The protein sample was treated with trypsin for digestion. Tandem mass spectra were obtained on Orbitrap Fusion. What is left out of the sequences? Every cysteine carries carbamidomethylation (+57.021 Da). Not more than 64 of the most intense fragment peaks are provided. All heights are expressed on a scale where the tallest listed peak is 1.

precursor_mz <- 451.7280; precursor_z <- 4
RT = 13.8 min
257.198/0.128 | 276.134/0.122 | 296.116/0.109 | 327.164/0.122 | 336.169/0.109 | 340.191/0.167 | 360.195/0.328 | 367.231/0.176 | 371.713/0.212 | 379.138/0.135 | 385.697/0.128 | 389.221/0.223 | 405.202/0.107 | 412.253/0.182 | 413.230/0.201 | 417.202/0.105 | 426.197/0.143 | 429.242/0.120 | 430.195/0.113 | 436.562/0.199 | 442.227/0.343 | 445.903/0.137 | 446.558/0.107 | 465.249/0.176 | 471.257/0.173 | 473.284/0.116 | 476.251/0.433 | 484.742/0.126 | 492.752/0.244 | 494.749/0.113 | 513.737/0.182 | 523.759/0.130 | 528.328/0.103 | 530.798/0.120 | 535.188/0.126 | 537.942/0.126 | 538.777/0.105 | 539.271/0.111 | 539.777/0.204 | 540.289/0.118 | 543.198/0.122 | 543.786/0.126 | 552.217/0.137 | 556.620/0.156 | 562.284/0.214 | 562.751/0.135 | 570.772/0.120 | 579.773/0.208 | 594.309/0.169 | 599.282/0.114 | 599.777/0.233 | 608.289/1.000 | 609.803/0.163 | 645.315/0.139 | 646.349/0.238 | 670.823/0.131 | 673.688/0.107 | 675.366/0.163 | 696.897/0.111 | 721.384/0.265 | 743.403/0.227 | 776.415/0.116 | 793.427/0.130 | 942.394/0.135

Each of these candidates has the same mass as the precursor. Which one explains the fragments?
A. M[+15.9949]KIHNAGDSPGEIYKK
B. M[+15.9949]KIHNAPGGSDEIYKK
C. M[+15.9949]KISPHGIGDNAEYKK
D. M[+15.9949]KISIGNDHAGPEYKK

(D)
Ion types: b and y; matched: 3 for A, 3 for B, 3 for C and 9 for D.

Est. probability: 99%
Peak labels: y2-H2O = 257.198, b2 = 276.134, b3 = 389.221, b4-CH4SO = 412.253, y8++ = 465.249, b4 = 476.251, b11++ = 570.772, y10++ = 579.773, y11-H2O++ = 599.282, y11-NH3++ = 599.777, y11++ = 608.289, b6 = 646.349, y6 = 721.384